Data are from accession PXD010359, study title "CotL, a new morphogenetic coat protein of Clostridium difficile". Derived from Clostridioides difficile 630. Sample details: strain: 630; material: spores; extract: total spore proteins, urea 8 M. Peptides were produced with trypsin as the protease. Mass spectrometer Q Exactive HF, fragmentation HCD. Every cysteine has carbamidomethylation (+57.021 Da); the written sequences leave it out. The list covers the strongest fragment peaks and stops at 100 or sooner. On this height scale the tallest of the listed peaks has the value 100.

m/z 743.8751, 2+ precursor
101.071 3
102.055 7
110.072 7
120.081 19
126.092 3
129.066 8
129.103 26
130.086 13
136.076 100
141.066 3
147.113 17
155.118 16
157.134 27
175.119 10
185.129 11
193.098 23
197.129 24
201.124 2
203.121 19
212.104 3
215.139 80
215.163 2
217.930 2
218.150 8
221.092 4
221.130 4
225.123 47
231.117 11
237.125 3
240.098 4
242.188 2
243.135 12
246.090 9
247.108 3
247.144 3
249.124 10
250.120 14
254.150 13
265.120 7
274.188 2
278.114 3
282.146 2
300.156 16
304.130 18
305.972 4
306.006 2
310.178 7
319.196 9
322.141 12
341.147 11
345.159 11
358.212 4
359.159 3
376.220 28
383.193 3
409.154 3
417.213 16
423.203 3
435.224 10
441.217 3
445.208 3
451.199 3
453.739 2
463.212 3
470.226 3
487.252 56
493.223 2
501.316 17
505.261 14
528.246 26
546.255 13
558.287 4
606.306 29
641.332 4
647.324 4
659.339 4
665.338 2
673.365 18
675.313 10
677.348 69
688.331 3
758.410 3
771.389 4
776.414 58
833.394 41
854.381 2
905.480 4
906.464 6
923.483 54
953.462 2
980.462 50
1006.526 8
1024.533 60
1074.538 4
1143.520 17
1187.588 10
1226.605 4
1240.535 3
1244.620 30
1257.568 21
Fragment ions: y1 +K at 147.113; y2 +A at 218.150; y3 +T at 319.196; y4 +G at 376.220; y5 +E at 505.261; y6 +T at 606.306; y7 +A at 677.348; y8 +V at 776.414; y9 +F at 923.483; y10 +T at 1024.533; y11 +Y at 1187.588; y12 +G at 1244.620; b2 +EL at 243.135; b3 +G at 300.156; y1-18 at 129.103; y1-17 at 130.086; y2-17 at 201.124; y4-18 at 358.212; y5-18 at 487.252; y7-18 at 659.339; y8-18 at 758.410; y9-18 at 905.480; y9-17 at 906.464; y9-17^2 at 453.739; y10-18 at 1006.526; y12-18 at 1226.605; b2-18 at 225.123; b3-18 at 282.146; b4-18 at 445.208; b5-18 at 546.255; a1 at 102.055; a2 at 215.139; int GY-28 at 193.098; int GY at 221.092; int TF-28 at 221.130; int YT-28 at 237.125; int YT-18 at 247.108; int FV at 247.144; int TF at 249.124; int YT at 265.120; int GYT-18 at 304.130; int GYT at 322.141; int ATEG at 359.159; int LGYT at 435.224; F immonium at 120.081; Y immonium at 136.076
Candidate: ELGYTFVATEGTAK, probability 99%
Theoretical neutral mass: 1485.7351 Da | Error: +0.4 ppm | Source protein: Carbamoyl phosphate synthase large chain (carB1, Q181J0) | Organism: Clostridioides difficile | Precursor neutral mass: 1485.736 Da
Probable second peptide in the scan: VMNYFCGDVQVR (2+), giving y1 at 175.119; b2 at 231.117; y2 at 274.188; b3 at 345.159; y4 at 501.316; y6 at 673.365; y7 at 833.394; y8 at 980.462; y9 at 1143.520; y10 at 1257.568